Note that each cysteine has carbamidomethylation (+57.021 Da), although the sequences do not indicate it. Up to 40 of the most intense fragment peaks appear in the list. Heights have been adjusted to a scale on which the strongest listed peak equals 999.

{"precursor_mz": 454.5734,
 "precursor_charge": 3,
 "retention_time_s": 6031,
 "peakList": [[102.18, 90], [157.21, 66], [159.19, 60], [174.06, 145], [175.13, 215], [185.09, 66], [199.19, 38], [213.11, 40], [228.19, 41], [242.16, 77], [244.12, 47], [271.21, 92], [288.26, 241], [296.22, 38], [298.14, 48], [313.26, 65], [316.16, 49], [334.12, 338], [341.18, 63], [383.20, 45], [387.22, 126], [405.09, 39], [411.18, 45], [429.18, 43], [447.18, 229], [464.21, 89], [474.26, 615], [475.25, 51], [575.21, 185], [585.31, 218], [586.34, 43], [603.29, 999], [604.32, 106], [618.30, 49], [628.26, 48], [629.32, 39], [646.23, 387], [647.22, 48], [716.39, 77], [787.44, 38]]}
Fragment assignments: 175.13 y1 +R, 288.26 y2 +I, 387.22 y3 +V, 474.26 y4 +S, 603.29 y5 +E, 716.39 y6 +I, 787.44 y7 +A, 334.12 b2 +DW[+31.9898], 447.18 b3 +L, 575.21 b4 +Q, 646.23 b5 +A, 271.21 y2-NH3, 316.16 b2-H2O, 429.18 b3-H2O, 628.26 b5-H2O, 585.31 b10-H2O++ or y5-H2O, 475.25 y4 isotope, 604.32 y5 isotope, 647.22 b5 isotope
Potential peptides:
  DW[+31.9898]LQAIESVIR	90%
Formula: C60H96N16O20
Monoisotopic mass: 1360.6987 Da
Precursor mass error: -0.2 ppm
Share of listed intensity explained: 77%
Residues the ladder does not order: D1-W2

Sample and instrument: Taxon: Salmonella phage SPN3US. Sample details: material: cells; medium: M9CA medium with glucose. Protein cleavage by trypsin. The peptides were measured on Orbitrap Fusion Lumos. Low-resolution MS/MS; allow 0.5 m/z on fragment masses.